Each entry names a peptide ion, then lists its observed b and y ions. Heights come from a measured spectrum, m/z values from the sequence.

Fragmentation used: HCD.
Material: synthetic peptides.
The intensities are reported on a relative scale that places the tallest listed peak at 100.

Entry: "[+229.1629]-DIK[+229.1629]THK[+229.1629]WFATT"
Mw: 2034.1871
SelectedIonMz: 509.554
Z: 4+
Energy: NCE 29
mass: [120.066, 221.113, 345.197, 351.887, 408.273, 458.281, 458.797, 470.973, 527.326, 532.999, 564.340, 582.022, 605.701, 639.384]
int: [14, 17, 3, 6, 4, 1, 10, 87, 7, 43, 1, 62, 100, 28]
label: ["y1", "y2", "b1", "b5^3", "b3^2", "b2", "b4^2", "b6^3", "b5^2", "b7^3", "y10^3", "b8^3", "b9^3", "b10^3"]

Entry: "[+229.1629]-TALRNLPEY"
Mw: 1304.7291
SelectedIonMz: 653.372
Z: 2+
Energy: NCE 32
mass: [182.081, 311.124, 331.218, 336.224, 393.245, 402.255, 408.177, 449.787, 498.314, 515.339, 521.261, 562.835, 671.440, 785.483, 791.405, 898.567, 904.489, 975.526, 1124.662]
int: [11, 5, 18, 21, 43, 17, 86, 40, 19, 17, 5, 100, 6, 5, 3, 13, 5, 13, 3]
label: ["y1", "y2", "b1", "b4^2", "b5^2", "b2", "y3", "b6^2", "b7^2", "b3", "y4", "b8^2", "b4", "b5", "y6", "b6", "y7", "y8", "b8"]

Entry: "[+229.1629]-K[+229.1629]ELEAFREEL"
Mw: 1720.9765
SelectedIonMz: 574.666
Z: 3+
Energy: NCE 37
mass: [132.102, 261.145, 294.218, 358.739, 415.281, 479.802, 515.321, 546.288, 587.428, 588.855, 693.357, 764.394, 893.436, 1006.520, 1029.635, 1135.563]
int: [22, 2, 26, 80, 29, 80, 100, 5, 3, 57, 7, 35, 29, 19, 3, 13]
label: ["y1", "y2", "b1^2", "b2^2", "b3^2", "b4^2", "b5^2", "y4", "b1", "b6^2", "y5", "y6", "y7", "y8", "b5", "y9"]

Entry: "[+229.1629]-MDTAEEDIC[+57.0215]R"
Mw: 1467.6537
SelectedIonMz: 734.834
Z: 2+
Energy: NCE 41
mass: [175.119, 335.150, 361.211, 448.234, 476.238, 563.261, 577.285, 648.322, 692.303, 777.365, 892.383, 906.408, 993.431, 1021.435, 1108.458, 1294.549]
int: [100, 24, 21, 89, 58, 18, 29, 37, 13, 36, 7, 11, 26, 54, 7, 6]
label: ["y1", "y2", "b1", "y3", "b2", "y4", "b3", "b4", "y5", "b5", "y7", "b6", "y8", "b7", "y9", "b9"]

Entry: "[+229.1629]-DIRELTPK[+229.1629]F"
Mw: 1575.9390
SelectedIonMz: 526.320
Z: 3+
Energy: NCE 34
mass: [166.086, 307.695, 310.702, 345.197, 361.226, 372.216, 428.758, 458.281, 479.282, 523.344, 560.340, 614.382, 616.882, 620.397, 721.445, 834.529, 957.557, 963.571]
int: [3, 11, 10, 67, 2, 10, 5, 4, 10, 7, 1, 1, 100, 38, 6, 3, 1, 2]
label: ["y1", "b3^2", "y3^2", "b1", "y4^2", "b4^2", "b5^2", "b2", "b6^2", "y2", "y7^2", "b3", "y8^2", "y3", "y4", "y5", "b6", "y6"]

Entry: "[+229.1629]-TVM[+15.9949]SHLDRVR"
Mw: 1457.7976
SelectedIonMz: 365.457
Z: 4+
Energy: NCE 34
mass: [175.119, 265.824, 273.161, 274.187, 294.835, 329.703, 331.218, 395.880, 398.233, 430.286, 441.749, 515.267, 545.315, 577.322, 658.399, 664.354]
int: [26, 25, 8, 9, 8, 61, 93, 2, 54, 100, 72, 6, 4, 4, 3, 2]
label: ["y1", "y6^3", "y4^2", "y2", "y7^3", "y5^2", "b1", "b8^3", "y6^2", "b2", "y7^2", "y8^2", "y4", "b3", "y5", "b4"]

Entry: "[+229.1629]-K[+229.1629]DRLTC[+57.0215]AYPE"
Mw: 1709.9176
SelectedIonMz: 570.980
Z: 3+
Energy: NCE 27
mass: [245.113, 351.731, 408.177, 616.863, 652.381, 733.913]
int: [62, 1, 2, 2, 26, 100]
label: ["y2", "b2^2", "y3", "b6^2", "b7^2", "b8^2"]

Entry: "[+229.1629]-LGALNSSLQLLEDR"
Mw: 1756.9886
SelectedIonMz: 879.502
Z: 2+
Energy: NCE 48
mass: [175.119, 290.146, 343.254, 400.276, 419.188, 471.313, 532.273, 584.397, 645.357, 698.440, 773.415, 785.472, 872.504, 886.499, 973.531, 985.588, 1060.563, 1113.646, 1174.606, 1415.749, 1583.884]
int: [100, 35, 34, 55, 5, 59, 6, 28, 5, 19, 2, 11, 15, 2, 1, 4, 2, 3, 2, 2, 1]
label: ["y1", "y2", "b1", "b2", "y3", "b3", "y4", "b4", "y5", "b5", "y6", "b6", "b7", "y7", "y8", "b8", "y9", "b9", "y10", "y13", "b13"]

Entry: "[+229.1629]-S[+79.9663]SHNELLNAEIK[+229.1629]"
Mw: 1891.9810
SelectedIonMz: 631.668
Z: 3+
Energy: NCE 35
mass: [311.133, 368.155, 376.276, 397.169, 432.676, 489.218, 489.360, 545.760, 602.782, 618.402, 621.260, 638.300, 689.440, 803.482, 864.345, 916.567, 977.429, 1029.651]
int: [8, 32, 44, 2, 100, 39, 30, 5, 7, 21, 6, 5, 17, 20, 3, 7, 1, 1]
label: ["b3^2", "b4^2", "y1", "b1", "b5^2", "b6^2", "y2", "b7^2", "b8^2", "y3", "b3", "b9^2", "y4", "y5", "b5", "y6", "b6", "y7"]

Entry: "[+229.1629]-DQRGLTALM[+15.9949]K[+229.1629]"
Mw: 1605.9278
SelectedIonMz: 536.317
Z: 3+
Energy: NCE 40
mass: [315.182, 318.701, 343.693, 345.197, 376.276, 400.235, 450.759, 473.256, 486.277, 523.311, 542.819, 616.337, 629.357, 631.876, 636.395, 707.432, 799.462, 900.510, 971.547, 1084.631]
int: [15, 2, 8, 100, 40, 5, 16, 9, 22, 11, 22, 2, 4, 6, 5, 3, 2, 4, 8, 6]
label: ["b3^2", "y3^2", "b4^2", "b1", "y1", "b5^2", "b6^2", "b2", "b7^2", "y2", "b8^2", "b9^2", "b3", "y9^2", "y3", "y4", "b5", "b6", "b7", "b8"]

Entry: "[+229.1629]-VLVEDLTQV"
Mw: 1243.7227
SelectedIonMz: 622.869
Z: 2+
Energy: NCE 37
mass: [118.086, 246.145, 329.239, 347.193, 442.323, 541.391, 670.434, 785.461, 898.545, 999.592]
int: [4, 5, 15, 2, 22, 28, 21, 100, 21, 4]
label: ["y1", "y2", "b1", "y3", "b2", "b3", "b4", "b5", "b6", "b7"]

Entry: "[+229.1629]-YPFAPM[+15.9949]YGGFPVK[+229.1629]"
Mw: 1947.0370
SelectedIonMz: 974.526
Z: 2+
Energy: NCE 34
mass: [376.276, 393.234, 475.344, 490.286, 572.397, 620.833, 637.355, 656.352, 708.392, 719.465, 776.487, 778.413, 833.508, 952.480, 996.572, 1240.660, 1311.697, 1376.655, 1555.818]
int: [33, 100, 2, 5, 66, 11, 19, 3, 42, 6, 6, 6, 11, 1, 6, 7, 1, 1, 2]
label: ["y1", "b1", "y2", "b2", "y3", "y9^2", "b3", "y10^2", "b4", "y4", "y5", "y12^2", "y6", "b6", "y7", "y9", "y10", "b10", "y12"]

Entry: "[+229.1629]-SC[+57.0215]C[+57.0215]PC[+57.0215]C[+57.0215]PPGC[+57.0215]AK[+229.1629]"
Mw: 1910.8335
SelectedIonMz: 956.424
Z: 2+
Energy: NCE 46
mass: [317.202, 376.276, 429.739, 447.313, 477.233, 607.344, 637.264, 664.365, 734.316, 761.418, 858.471, 894.347, 1018.501, 1054.378, 1178.532, 1275.585]
int: [66, 48, 6, 33, 75, 18, 99, 35, 7, 100, 77, 28, 6, 13, 2, 3]
label: ["b1", "y1", "y6^2", "y2", "b2", "y3", "b3", "y4", "b4", "y5", "y6", "b5", "y7", "b6", "y8", "y9"]